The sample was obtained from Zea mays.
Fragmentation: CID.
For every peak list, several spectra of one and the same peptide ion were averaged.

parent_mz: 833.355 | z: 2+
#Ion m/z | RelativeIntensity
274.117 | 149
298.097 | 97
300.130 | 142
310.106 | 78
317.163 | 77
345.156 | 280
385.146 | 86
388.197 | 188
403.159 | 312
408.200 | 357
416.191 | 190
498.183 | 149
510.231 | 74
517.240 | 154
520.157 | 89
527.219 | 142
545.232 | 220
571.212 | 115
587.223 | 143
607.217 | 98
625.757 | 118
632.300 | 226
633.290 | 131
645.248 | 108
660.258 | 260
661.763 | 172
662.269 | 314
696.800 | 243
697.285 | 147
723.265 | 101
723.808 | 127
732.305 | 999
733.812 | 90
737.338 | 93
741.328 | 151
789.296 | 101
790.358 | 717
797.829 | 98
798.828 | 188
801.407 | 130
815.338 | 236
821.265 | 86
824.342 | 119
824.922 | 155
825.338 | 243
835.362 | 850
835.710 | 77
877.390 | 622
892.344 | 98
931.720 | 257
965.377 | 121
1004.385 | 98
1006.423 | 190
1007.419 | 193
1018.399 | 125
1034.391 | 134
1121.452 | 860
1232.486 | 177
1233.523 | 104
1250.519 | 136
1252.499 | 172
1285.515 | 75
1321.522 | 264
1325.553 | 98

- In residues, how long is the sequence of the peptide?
  Its length is 17 residues.

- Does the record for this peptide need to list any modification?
  No, nothing to report.

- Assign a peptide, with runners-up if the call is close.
  AMAAAEDESSASHSSSK
Confidence: 0.99

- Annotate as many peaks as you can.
  y15(2+) 732.31 | b12 1121.45 | y8 790.36 | y9 877.39 | y4 408.20 | b4 345.16 | y13 1321.52 | b7 660.26 | y14(2+) 696.80 | y6 632.30 | b6 545.23 | y10 13C 1007.42 | b5 416.19 | y10 1006.42 | a5 388.20 | y12-18 1232.49 | a6 517.24 | b3 274.12 | b6-18 527.22 | y12 1250.52 | b11 1034.39 | y15-17(2+) 723.81 | precursor-18(2+) 824.34 | y12(2+) 625.76 | b8 789.30 | y16(2+) 797.83 | a4 317.16

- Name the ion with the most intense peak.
  At m/z 732.305 the ion is y15(2+), which denotes the last 15 residues (AAAEDESSASHSSSK), charge 2+.

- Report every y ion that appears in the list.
  y4, y6, y8, y9, y10, y12, y13, y14, y15 and y16.

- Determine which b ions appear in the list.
  b3, b4, b5, b6, b7, b8, b11 and b12.

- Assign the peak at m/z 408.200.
  The ion y4 gives the peak at m/z 408.200; it corresponds to the last 4 residues (SSSK), charge 1+.